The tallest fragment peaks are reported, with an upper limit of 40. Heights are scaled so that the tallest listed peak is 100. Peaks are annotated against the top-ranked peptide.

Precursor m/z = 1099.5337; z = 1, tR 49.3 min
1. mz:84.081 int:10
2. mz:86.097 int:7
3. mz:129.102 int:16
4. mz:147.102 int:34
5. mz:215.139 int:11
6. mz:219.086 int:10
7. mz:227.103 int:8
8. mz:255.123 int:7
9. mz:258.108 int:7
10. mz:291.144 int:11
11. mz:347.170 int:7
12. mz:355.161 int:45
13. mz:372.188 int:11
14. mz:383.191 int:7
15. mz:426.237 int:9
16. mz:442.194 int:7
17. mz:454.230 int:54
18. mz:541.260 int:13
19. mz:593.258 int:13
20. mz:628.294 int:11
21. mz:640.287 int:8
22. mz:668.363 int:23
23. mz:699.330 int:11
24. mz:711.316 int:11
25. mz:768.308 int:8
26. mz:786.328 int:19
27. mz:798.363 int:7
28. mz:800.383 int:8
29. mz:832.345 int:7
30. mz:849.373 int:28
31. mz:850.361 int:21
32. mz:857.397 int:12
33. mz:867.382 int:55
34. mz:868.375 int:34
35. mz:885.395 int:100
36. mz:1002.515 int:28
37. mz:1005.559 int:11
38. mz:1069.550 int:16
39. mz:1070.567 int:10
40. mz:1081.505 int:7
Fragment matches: 215.139 -> y2, 668.363 -> y6, 258.108 -> b3, 786.328 -> b8, 885.395 -> b9, 867.382 -> b9-H2O, 868.375 -> b9-NH3, 857.397 -> a9, 355.161 -> PEQ internal, 442.194 -> SPEQ internal, 454.230 -> PEQV internal
Suggested sequence: GEASSPEQVPV (prob. 90%)
Elemental formula: C46H74N12O19; Calculated monoisotopic mass: 1098.5193 Da; Cleavages seen: 4 of 10; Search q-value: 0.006; Organism: Homo sapiens; Neutral mass: 1098.526 Da

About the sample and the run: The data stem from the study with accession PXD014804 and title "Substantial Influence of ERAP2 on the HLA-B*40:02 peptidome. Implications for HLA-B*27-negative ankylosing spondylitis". The biological material was derived from Homo sapiens. Recorded for this sample: strain: HMy2.C1R transfected with HLA-B*40:02; material: B lymphoblastoid cells; extract: HLA class I-bound peptides (W6/32 immunoaffinity, acid elution). Enzyme: none (no digestion step). The spectra come from Q Exactive, and fragmentation was by HCD.